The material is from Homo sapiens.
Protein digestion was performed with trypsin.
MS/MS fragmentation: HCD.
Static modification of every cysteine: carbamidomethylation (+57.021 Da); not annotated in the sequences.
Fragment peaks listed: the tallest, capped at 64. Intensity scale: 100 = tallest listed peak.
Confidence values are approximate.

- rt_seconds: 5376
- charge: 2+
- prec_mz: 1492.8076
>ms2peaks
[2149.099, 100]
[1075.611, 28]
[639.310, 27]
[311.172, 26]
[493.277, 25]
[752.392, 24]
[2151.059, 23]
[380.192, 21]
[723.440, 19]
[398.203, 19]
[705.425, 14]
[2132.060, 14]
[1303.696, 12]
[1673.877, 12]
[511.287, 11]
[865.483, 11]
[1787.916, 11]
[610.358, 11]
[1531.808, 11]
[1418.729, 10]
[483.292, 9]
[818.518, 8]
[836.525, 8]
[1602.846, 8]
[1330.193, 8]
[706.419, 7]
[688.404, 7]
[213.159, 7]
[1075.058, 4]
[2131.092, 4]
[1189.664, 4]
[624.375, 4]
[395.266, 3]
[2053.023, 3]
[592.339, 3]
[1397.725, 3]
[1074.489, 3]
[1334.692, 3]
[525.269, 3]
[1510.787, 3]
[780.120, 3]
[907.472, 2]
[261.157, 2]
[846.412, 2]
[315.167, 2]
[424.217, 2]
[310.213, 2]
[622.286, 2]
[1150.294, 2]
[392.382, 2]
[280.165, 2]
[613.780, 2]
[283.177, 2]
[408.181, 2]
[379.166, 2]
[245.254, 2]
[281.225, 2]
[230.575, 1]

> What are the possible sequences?
VLIPVNSIPTYNAALDNNPLLLNTYNK (confidence 99%)

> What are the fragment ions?
213.159 b2, 261.157 y2, 310.213 int(IPV), 311.172 int(PVN), 315.167 int(NSI), 398.203 int(PVNS), 424.217 y3, 511.287 int(PVNSI), 525.269 y4, 622.286 y5-NH3, 639.310 y5, 705.425 b7-H2O, 706.419 b7-NH3, 723.440 b7, 752.392 y6, 818.518 b8-H2O, 836.525 b8, 865.483 y7, 1075.058 y19 2+, 1075.611 y9, 1189.664 y10, 1303.696 y11, 1330.193 y24 2+, 1418.729 y12, 1531.808 y13, 1602.846 y14, 1673.877 y15, 1787.916 y16, 2131.092 y19-H2O, 2132.060 y19-NH3, 2149.099 y19

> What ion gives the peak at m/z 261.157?
What appears at m/z 261.157 is y2, namely the last 2 residues (NK), charge 1+.

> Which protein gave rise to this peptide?
Zinc fingers and homeoboxes protein 1 (ZHX1, Q9UKY1), residues 279 to 305.

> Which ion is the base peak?
What appears at m/z 2149.099 is y19, namely the last 19 residues (PTYNAALDNNPLLLNTYNK), charge 1+.

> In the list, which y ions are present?
y2, y3, y4, y5, y6, y7, y9, y10, y11, y12, y13, y14, y15, y16, y19 and y24.